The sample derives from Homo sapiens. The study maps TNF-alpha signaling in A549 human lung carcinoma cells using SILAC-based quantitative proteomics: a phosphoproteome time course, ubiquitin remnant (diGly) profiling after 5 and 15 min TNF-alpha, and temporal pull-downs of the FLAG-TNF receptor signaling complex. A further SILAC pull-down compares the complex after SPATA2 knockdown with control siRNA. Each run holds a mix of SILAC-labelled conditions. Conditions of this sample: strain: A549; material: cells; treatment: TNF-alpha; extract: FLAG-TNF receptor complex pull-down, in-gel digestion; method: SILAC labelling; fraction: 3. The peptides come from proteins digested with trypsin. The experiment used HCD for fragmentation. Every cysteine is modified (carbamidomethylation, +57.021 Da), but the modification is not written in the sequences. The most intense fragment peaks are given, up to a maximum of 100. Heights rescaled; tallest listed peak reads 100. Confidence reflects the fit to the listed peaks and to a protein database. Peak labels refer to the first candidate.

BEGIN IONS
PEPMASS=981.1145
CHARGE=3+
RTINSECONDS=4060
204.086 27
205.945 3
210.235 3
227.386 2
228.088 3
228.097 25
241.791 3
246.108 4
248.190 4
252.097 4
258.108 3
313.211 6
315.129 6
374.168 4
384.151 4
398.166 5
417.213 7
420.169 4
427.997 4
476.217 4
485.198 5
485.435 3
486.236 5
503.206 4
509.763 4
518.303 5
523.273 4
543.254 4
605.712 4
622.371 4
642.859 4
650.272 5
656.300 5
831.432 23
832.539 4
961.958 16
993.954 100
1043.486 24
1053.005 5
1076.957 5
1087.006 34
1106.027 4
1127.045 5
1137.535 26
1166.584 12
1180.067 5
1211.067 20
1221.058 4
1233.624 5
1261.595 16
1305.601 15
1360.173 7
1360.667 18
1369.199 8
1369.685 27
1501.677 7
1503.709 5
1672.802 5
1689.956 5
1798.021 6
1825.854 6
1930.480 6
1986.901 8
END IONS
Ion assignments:
- 518.303: y4+
- 831.432: y7+
- 1166.584: y10+
- 1501.677: y13+
- 1986.901: y18+
- 993.954: y18++
- 1043.486: y19++
- 1087.006: y20++
- 1137.535: y21++
- 1211.067: y22++
- 1261.595: y23++
- 246.108: b3+
- 420.169: b5+
- 1825.854: y17-CH4SO+
- 961.958: y18-CH4SO++
- 228.097: b3-H2O+
- 315.129: b4-H2O+
- 503.206: b6-H2O+
- 650.272: b7-H2O+
- 486.236: internal PSMGI
Top hit: SSASSTFTSVPSMGIGMM[Oxidation]FSTPTDNTKR
Match confidence: toss-up, 55%
Other possibilities: SSASSTFTSVPSMGIGM[Oxidation]MFSTPTDNTKR (long shot, 30%)
Protein: SCY1-like protein 2 (SCYL2, Q6P3W7) | Protein positions: 740-767 | Taxon: Homo sapiens | Observed mass: 2940.322 Da